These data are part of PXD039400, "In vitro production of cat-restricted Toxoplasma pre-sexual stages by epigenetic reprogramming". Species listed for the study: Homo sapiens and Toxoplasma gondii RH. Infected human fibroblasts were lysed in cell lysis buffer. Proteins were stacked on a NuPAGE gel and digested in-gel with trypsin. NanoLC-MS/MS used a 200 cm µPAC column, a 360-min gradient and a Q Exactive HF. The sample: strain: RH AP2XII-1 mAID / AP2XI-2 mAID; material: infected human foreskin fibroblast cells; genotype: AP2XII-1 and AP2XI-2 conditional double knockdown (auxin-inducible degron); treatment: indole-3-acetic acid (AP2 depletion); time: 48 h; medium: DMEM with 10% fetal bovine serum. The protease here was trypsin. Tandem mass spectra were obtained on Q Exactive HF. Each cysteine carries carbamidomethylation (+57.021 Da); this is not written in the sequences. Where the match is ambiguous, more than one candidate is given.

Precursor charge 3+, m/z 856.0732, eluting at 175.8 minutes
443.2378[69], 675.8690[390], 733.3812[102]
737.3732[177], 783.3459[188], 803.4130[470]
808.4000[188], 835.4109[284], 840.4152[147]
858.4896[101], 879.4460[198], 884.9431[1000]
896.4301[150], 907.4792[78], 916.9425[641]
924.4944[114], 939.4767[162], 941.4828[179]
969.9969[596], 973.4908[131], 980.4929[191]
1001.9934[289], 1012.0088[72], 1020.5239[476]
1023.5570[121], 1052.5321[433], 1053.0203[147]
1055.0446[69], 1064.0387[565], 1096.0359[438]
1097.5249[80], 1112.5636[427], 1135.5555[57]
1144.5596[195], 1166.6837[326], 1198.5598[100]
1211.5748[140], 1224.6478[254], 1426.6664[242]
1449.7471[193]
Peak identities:
ion	m/z
y4	443.24
y11++	675.87
y12++	733.38
y14++	835.41
y15++	916.94
y16++	973.49
y17++	1001.99
y19++	1096.04
y20++	1144.56
y8-NH3	924.49
y14-CH4SO++	803.41
y15-CH4SO++	884.94
y16-CH4SO++	941.48
y17-CH4SO++	970.00
y19-CH4SO++	1064.04
y20-CH4SO++	1112.56
y20-H2O++	1135.56
Suggested sequence: YDPSTGIYGM(ox)DFYVQLTRPGNR (probable)
Mods: oxidation on M10 | Chemical formula: C114H168N30O36S | Precursor mass error: +0.8 ppm | Cleavages seen: 9 of 21 | Protein match: Ribosomal protein L11, putative (BN1205_093880, B9PJK2) | Position in protein: 117-138 | Neutral mass: 2565.198 Da
Further peaks fit a co-eluting peptide: LCYVALDFEQEM(ox)ATAASSSSLEK [z=3] - y7 737.37, y9 879.45, y10 980.49, y12 1198.56